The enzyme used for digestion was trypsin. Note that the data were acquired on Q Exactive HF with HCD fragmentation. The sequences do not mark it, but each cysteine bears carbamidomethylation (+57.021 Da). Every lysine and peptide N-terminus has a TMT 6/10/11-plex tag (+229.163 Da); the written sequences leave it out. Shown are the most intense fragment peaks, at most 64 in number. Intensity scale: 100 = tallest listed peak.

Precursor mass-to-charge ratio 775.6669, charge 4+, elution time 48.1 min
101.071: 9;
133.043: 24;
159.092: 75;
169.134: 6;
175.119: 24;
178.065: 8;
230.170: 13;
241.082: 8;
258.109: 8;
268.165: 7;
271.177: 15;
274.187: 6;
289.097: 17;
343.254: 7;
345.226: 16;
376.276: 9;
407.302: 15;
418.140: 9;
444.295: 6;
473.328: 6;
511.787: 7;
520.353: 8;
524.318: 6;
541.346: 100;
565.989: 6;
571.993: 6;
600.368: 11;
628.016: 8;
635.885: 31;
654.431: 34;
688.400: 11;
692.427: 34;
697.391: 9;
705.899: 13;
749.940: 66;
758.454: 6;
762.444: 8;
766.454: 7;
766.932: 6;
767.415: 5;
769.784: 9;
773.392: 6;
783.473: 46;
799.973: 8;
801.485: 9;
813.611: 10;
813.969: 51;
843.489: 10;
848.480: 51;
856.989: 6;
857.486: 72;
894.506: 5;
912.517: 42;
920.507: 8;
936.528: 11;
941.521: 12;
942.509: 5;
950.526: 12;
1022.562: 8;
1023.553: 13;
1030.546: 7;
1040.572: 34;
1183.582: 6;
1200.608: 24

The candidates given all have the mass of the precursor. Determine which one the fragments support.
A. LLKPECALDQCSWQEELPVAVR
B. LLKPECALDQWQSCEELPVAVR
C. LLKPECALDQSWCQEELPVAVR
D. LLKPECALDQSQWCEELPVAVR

Choice C, LLKPECALDQSWCQEELPVAVR. b and y ions with a match: 20 for A, 18 for B, 22 for C and 19 for D.

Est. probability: 0.99
Ions assigned:
101.071 → imm. Q
133.043 → imm. C(cam)
159.092 → imm. W
175.119 → y1
230.170 → tag ion
258.109 → internal-QE
268.165 → internal-PVA
271.177 → y5 2+
274.187 → y2
289.097 → internal-CQ
343.254 → b1
345.226 → y3
407.302 → b3 2+
418.140 → internal-CQE
444.295 → y4
511.787 → y9-H2O 2+
520.353 → b5 2+
524.318 → y5-NH3
541.346 → y5
600.368 → b6 2+
635.885 → b7 2+
654.431 → y6
692.427 → b8 2+
749.940 → b9 2+
766.454 → y7-NH3
783.473 → y7
813.969 → b10 2+
848.480 → b11-H2O 2+
857.486 → b11 2+
894.506 → y8-H2O
912.517 → y8
941.521 → b12-H2O 2+
950.526 → b12 2+
1022.562 → y9-H2O
1023.553 → y9-NH3
1030.546 → b13 2+
1040.572 → y9
1183.582 → y10-NH3
1200.608 → y10